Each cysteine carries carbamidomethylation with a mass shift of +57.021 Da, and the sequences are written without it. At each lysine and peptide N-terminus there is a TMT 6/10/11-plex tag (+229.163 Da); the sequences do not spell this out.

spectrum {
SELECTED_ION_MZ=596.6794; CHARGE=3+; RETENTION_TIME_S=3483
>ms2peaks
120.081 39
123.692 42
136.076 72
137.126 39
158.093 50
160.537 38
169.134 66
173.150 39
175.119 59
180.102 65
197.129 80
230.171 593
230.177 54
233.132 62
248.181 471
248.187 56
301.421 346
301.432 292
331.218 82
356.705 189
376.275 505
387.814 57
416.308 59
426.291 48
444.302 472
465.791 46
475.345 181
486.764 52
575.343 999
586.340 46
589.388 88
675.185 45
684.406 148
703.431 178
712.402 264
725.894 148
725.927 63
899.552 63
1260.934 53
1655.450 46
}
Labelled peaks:
* 230.171 = cleaved tag
* 331.218 = b1
* 356.705 = b4^2
* 376.275 = y1
* 416.308 = a2
* 426.291 = b2-H2O
* 444.302 = b2
* 475.345 = y2
* 486.764 = b6^2
* 575.343 = b3
* 589.388 = y3
* 684.406 = a4
* 703.431 = y4
* 712.402 = b4
* 899.552 = y6-CH4SO
Peptide: TIMHLM(ox)INNVK (prob. 99%)
PTMs: oxidation on M6
Formula: C73[13C]8H140N18[15N]2O20S2
Cleavages seen: 9 of 10
From protein: Dynamin-3 (Dnm3, Q8BZ98)
Position in protein: 678-688
Protein's organism: Mus musculus

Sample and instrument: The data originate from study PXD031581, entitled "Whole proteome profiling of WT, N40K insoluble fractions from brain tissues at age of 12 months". Sample source (organism): Mus musculus. Digestion of the proteins employed trypsin. Acquisition: HCD on Q Exactive HF.